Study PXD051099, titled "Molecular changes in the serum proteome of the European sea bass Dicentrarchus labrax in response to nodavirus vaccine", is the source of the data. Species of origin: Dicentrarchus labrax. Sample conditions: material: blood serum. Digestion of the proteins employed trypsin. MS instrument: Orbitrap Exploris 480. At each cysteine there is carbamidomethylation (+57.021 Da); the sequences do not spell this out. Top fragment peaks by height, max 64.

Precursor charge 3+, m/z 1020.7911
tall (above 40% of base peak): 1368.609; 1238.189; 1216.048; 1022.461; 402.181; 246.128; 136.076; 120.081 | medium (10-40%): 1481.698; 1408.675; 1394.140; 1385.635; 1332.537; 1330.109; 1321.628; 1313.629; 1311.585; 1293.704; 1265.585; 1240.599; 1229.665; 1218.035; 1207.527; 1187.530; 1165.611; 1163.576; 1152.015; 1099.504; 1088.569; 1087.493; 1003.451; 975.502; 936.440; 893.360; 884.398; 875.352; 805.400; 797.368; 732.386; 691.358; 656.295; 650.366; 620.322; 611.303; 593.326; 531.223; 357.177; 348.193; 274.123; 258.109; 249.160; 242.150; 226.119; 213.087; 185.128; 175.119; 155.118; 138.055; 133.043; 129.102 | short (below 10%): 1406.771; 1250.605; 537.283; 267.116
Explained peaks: 120.081 [immonium F]; 133.043 [a1]; 136.076 [immonium Y]; 175.119 [y1]; 213.087 [PD internal]; 242.150 [LQ internal]; 246.128 [a2]; 258.109 [QE internal]; 274.123 [b2]; 357.177 [QEV internal]; 402.181 [b3]; 531.223 [b4]; 620.322 [y5]; 656.295 [y11^2+]; 691.358 [y6]; 805.400 [y7]; 936.440 [y8]; 1099.504 [y9]; 1152.015 [y20^2+]; 1187.530 [y21^2+]; 1207.527 [y22-NH3^2+]; 1216.048 [y22^2+]; 1265.585 [y23^2+]; 1311.585 [y11]; 1330.109 [y24^2+]; 1368.609 [y12]; 1394.140 [y25^2+]; 1481.698 [y13]
Candidates, best first:
  CLQEVGAETSFSTFLGPDYMNAMNSLR + a sodium ion in place of a proton (+21.982 Da) (site open) (very likely, 90%)
Measured neutral mass: 3059.351 Da